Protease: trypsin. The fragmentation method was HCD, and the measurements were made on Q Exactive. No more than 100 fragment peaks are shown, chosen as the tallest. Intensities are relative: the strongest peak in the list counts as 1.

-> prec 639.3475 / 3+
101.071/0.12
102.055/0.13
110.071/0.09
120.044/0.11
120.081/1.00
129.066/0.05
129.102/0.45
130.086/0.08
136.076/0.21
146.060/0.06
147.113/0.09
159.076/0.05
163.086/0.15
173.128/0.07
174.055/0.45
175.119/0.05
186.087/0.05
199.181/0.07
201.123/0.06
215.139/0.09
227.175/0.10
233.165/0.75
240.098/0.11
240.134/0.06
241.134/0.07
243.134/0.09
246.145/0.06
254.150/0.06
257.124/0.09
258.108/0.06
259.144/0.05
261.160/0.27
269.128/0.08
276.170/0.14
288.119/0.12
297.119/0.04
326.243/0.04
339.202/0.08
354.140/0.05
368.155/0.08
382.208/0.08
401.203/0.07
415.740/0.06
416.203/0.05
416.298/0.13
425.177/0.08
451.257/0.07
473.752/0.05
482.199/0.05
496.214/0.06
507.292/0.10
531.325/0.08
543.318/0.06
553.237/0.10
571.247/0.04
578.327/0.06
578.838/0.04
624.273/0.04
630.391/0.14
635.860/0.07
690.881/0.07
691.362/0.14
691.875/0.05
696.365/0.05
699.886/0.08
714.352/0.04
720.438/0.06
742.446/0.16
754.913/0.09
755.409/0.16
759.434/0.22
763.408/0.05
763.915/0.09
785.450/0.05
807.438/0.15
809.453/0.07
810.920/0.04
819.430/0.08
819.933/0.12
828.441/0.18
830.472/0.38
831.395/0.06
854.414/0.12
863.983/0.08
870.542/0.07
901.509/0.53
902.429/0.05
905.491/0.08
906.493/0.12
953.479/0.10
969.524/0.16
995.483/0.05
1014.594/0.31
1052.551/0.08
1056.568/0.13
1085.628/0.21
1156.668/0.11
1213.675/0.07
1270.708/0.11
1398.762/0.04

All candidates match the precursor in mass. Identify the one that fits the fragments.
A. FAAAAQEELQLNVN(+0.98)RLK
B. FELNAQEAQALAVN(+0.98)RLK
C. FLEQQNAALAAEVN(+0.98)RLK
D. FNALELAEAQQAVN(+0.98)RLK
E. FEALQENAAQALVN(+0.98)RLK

FLEQQNAALAAEVN(+0.98)RLK, choice C.

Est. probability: 99%
Ion assignments: 147.113 -> y1, 416.298 -> y3, 531.325 -> y4, 630.391 -> y5, 759.434 -> y6, 830.472 -> y7, 415.740 -> y7(2+), 901.509 -> y8, 451.257 -> y8(2+), 1014.594 -> y9, 1085.628 -> y10, 543.318 -> y10(2+), 1156.668 -> y11, 578.838 -> y11(2+), 1270.708 -> y12, 635.860 -> y12(2+), 1398.762 -> y13, 699.886 -> y13(2+), 763.915 -> y14(2+), 828.441 -> y15(2+), 261.160 -> b2, 831.395 -> b7, 902.429 -> b8, 129.102 -> y1-H2O, 130.086 -> y1-NH3, 690.881 -> y13-H2O(2+), 754.913 -> y14-H2O(2+), 755.409 -> y14-NH3(2+), 819.430 -> y15-H2O(2+), 819.933 -> y15-NH3(2+), 233.165 -> a2, 186.087 -> internal NA, 215.139 -> internal LE-CO, 240.098 -> internal EQ-H2O, 243.134 -> internal LE, 257.124 -> internal QQ, 258.108 -> internal EQ, 101.071 -> Q immonium, 102.055 -> E immonium, 120.081 -> F immonium